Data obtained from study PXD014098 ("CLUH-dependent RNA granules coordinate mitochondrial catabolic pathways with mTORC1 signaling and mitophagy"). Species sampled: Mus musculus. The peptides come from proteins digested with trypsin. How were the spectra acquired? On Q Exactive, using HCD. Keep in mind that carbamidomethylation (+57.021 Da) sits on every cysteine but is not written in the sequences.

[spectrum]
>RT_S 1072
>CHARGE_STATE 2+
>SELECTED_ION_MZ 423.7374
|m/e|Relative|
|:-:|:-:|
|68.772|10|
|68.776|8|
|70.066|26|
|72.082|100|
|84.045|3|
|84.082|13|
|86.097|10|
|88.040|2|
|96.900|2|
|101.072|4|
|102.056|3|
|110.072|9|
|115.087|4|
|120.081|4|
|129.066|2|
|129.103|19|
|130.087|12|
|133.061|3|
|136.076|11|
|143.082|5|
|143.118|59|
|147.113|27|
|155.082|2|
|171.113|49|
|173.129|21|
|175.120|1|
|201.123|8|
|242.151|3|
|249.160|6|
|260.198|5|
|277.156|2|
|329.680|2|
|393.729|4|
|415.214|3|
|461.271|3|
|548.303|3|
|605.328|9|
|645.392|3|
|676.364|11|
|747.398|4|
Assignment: VAAGSSNLK (0.99)
PTMs: none | Molecular formula: C35H63N11O13 | Calculated mass: 845.4607 Da | Matched intensity: 72% | Bond coverage: 7 of 8 | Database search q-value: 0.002 | Protein: Aldehyde dehydrogenase, mitochondrial (Aldh2, P47738) | Protein's organism: Mus musculus | Cleavage: one end was not made by the enzyme | Stretches of unproven order: S6-N7
Assigned peaks:
72.082	immonium V
84.082	immonium K-NH3
86.097	immonium L/I
101.072	int AG-CO
115.087	int AA-CO
129.066	int AG
129.103	y1-H2O
130.087	y1-NH3
143.082	int AA
143.118	a2
147.113	y1
171.113	b2
242.151	b3
260.198	y2
329.680	y7-H2O^2+
461.271	y4
548.303	y5
605.328	y6
676.364	y7
747.398	y8